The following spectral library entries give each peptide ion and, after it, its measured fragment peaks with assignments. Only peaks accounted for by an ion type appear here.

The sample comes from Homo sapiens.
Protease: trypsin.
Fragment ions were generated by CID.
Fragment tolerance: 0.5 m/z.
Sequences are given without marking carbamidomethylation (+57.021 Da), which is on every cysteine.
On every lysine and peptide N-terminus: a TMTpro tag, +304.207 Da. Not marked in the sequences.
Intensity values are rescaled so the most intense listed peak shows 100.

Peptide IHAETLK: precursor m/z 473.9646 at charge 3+
<pre>
278.2;22.4 "b2^2"
313.7;16.6 "b3^2"
378.2;61.7 "b4^2"
418.3;12.0 "b1"
419.7;67.9 "b5-H2O^2"
424.3;9.1 "y5-H2O^2"
428.7;53.0 "b5^2"
451.3;83.3 "y1"
468.0;100.0 "prec-H2O^3"
555.3;23.8 "b2"
556.3;5.9 "b2 isotope"
564.4;40.9 "y2"
565.4;8.1 "y2 isotope"
626.4;5.8 "b3"
627.5;2.4 "b3 isotope"
665.4;40.1 "y3"
666.4;8.3 "y3 isotope"
755.4;2.2 "b4"
794.4;10.6 "y4"
795.4;2.4 "y4 isotope"
865.5;3.0 "y5"
</pre>
Posterior probability: 95%

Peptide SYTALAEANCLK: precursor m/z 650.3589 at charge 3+
<pre>
451.3;100.0 "y1"
452.3;14.1 "y1 isotope"
456.2;19.1 "b6^2"
519.7;4.5 "y6^2"
520.7;34.2 "b7^2"
556.3;28.2 "b8^2"
564.5;54.3 "y2"
565.4;11.7 "y2 isotope"
638.2;8.6 "b3-H2O or y9-H2O^2"
693.3;76.8 "b10^2"
724.4;13.5 "y3"
725.5;5.0 "y3 isotope"
727.3;10.1 "b4"
728.3;3.3 "b4 isotope"
749.8;12.5 "b11^2"
838.4;16.5 "y4"
839.5;4.5 "y4 isotope"
840.5;15.8 "b5"
841.5;6.8 "b5 isotope"
892.4;8.1 "y5-NH3"
909.5;4.2 "y5"
911.5;14.8 "b6"
1040.5;9.0 "b7"
1111.6;8.4 "b8"
1112.5;3.6 "b8 isotope"
</pre>
Posterior probability: 99%